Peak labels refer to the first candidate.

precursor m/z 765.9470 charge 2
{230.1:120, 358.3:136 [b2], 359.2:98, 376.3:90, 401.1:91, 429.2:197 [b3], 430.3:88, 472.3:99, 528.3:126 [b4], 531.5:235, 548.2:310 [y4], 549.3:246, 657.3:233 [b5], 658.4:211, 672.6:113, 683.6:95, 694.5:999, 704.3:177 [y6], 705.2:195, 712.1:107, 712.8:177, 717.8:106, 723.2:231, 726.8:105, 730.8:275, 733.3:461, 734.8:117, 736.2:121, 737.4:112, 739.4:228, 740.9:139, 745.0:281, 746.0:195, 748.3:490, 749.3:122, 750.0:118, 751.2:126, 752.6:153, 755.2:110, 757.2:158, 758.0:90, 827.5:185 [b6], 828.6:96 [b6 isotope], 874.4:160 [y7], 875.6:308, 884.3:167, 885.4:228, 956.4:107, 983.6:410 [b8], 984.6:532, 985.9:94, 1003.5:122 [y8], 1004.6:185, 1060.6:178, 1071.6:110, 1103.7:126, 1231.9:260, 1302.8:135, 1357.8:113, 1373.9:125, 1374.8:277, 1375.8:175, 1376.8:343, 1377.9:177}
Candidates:
1. (+229.16)-AGAVEK(+42.01)GVPLYR: 0.99
Elemental formula: C67[13C]4H116N17[15N]O19 | Error: +1.7 ppm | Explained intensity: 17% | Backbone bonds with an ion: 6 of 11 | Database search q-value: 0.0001 | Organism: Homo sapiens | Stretches of unproven order: A1-G2, G7-V8, P9-R12

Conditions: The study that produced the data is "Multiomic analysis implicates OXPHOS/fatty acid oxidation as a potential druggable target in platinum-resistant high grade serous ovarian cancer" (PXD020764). The sample was prepared from Homo sapiens. Recorded for this sample: material: cells; health: high grade serous ovarian cancer; extract: acetyl-lysine peptide enrichment (acetylome); multiplexed conditions: cell line pairs (platinum-sensitive and resistant), carboplatin 8 h, 24 h or vehicle, plus bridge channel. The peptides come from proteins digested with trypsin. How were the spectra acquired? On Orbitrap Fusion, using CID. Fragments were measured at unit resolution, so match them within 0.5 m/z.